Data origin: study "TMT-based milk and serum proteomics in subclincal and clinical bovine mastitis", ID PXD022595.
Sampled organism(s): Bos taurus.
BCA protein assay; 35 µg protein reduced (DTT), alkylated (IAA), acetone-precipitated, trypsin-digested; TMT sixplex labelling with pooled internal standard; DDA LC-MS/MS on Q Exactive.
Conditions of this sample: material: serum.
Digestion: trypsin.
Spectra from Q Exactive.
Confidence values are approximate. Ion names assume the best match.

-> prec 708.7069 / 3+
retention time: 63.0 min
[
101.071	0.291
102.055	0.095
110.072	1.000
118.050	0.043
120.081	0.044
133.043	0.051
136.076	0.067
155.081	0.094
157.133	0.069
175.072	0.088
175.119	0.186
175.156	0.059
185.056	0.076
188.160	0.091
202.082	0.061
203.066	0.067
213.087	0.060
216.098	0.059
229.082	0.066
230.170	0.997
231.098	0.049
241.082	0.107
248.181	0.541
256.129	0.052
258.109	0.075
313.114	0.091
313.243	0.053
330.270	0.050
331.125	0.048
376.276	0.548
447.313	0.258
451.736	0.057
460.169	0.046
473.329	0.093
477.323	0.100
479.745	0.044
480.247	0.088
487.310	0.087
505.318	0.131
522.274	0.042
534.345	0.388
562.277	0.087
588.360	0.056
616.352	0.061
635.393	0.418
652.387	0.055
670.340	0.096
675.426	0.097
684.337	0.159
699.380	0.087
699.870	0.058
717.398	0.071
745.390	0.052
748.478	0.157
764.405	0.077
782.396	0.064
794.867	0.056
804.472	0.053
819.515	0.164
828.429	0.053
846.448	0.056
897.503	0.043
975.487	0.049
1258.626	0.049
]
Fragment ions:
230.170  tag ion
376.276  y1
635.393  y4
534.345  y3
101.071  Imm-Q
447.313  y2
819.515  y6
748.478  y5
102.055  Imm-E
313.114  b3-18
175.072  a2
185.056  b2-18
717.398  int(EEK(tmt)T)
203.066  b2
616.352  int(EEK(tmt))
745.390  int(EEEK(tmt))
331.125  b3
460.169  b4
897.503  y12^2
Rank 1: DSQEEEK(tmt)TEALTSAK(tmt) - 99%
PTMs: a TMT 6/10/11-plex tag on K7 and a TMT 6/10/11-plex tag on K15
Chemical formula: C83[13C]8H152N20[15N]2O35
Calculated mass: 2123.1000 Da
Explained intensity: 46%
Bonds covered: 9 of 14
Protein: Gelsolin (GSN, Q3SX14)
Taxon: Bos taurus
Stretches of unproven order: D1-S2, E5-E9